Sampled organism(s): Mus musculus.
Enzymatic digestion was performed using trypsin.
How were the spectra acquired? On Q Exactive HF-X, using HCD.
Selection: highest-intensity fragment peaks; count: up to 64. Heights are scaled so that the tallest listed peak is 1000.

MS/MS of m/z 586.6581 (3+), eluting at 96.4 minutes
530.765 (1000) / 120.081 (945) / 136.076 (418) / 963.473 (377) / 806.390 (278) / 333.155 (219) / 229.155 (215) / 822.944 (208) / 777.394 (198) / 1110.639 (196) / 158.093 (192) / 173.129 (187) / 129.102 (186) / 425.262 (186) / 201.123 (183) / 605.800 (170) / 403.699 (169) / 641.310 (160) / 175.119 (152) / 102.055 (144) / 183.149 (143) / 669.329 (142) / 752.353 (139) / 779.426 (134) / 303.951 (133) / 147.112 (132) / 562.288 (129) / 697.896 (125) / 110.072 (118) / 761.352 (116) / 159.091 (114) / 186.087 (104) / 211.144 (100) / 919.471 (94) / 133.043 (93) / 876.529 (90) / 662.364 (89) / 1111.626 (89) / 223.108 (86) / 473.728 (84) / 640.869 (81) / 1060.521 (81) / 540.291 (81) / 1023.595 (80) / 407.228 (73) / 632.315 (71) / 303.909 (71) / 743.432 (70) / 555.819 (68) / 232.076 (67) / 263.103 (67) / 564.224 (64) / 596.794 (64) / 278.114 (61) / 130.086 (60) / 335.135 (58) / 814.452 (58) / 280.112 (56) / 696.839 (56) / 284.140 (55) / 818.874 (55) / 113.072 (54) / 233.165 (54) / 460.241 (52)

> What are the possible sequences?
ISYNGLSFSIRLPYK (confident)

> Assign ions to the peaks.
mz,ion
120.08,imm(F)
129.10,y1-18
130.09,y1-17
136.08,imm(Y)
147.11,y1
173.13,a2
201.12,b2
335.14,int YNG
407.23,y3
555.82,y9^2
640.87,y11^2
697.90,y12^2
779.43,y13^2
822.94,y14^2
876.53,y7
1023.60,y8
1110.64,y9

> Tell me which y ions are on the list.
y1, y3, y7, y8, y9, y11, y12, y13 and y14.

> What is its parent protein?
Mucin-2 (Muc2, Q80Z19), residues 3999 to 4013; it is shared, with other genes numbering 1.

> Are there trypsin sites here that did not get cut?
n = 1; after R11.